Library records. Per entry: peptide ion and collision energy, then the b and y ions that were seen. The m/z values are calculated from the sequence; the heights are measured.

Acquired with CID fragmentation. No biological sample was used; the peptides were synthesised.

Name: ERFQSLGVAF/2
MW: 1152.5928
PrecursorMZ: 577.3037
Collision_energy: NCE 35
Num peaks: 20
166.086 8 y1+
237.123 45 y2+
286.151 2 b2+
336.192 2 y3+
393.213 14 y4+
409.711 1 b7++
433.219 1 b3+
459.246 24 b8++
494.764 100 b9++
506.297 4 y5+
512.782 2 y9++
561.278 12 b4+
593.329 6 y6+
648.310 5 b5+
721.388 1 y7+
761.394 28 b6+
818.416 7 b7+
868.456 3 y8+
917.484 72 b8+
988.521 26 b9+

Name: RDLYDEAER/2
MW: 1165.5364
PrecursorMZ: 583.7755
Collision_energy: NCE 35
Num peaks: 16
175.119 18 y1+
252.624 2 y4++
272.135 12 b2+
375.199 23 y3+
385.219 3 b3+
504.241 82 y4+
505.725 18 y8++
548.283 7 b4+
619.268 6 y5+
663.310 100 b5+
782.332 8 y6+
792.352 31 b6+
863.389 15 b7+
895.416 23 y7+
992.432 60 b8+
1010.443 13 y8+